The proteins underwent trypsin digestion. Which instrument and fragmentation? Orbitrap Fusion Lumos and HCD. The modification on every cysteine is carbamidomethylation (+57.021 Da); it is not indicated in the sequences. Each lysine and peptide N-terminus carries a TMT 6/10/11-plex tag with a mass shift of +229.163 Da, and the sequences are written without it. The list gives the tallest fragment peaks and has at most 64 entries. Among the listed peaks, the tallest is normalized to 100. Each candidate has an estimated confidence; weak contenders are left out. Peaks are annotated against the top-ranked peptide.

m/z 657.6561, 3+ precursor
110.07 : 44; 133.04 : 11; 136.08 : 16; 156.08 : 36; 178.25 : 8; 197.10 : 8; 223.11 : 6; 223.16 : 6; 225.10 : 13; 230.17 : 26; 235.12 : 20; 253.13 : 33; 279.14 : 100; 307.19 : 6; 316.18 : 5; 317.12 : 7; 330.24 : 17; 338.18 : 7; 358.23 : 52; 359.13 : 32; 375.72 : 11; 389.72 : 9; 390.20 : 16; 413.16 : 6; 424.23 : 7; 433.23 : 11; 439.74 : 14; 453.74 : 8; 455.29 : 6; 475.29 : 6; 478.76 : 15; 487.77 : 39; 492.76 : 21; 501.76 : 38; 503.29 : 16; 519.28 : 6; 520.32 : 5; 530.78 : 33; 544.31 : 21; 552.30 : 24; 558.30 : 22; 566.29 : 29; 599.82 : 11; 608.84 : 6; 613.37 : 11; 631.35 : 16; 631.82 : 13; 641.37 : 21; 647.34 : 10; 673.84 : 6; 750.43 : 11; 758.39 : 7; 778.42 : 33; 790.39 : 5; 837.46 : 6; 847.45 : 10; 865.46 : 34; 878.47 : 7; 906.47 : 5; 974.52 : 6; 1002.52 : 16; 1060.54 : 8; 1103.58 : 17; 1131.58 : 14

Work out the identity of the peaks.
279.14 y2, 358.23 b1, 455.29 b2, 641.37 b3, 778.42 b4, 389.72 b4(2+), 865.46 b5, 433.23 b5(2+), 1002.52 b6, 501.76 b6(2+), 558.30 b7(2+), 631.82 b8(2+), 847.45 b5-H2O, 424.23 b5-H2O(2+), 492.76 b6-H2O(2+), 330.24 a1, 613.37 a3, 750.43 a4, 837.46 a5, 974.52 a6, 197.10 int(HS-CO), 225.10 int(HS), 338.18 int(SHI), 110.07 imm(H), 136.08 imm(Y), 230.17 cleaved tag

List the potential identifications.
QPWHSHIM[Oxidation]TTNNPY [confident]

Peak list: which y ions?
y2.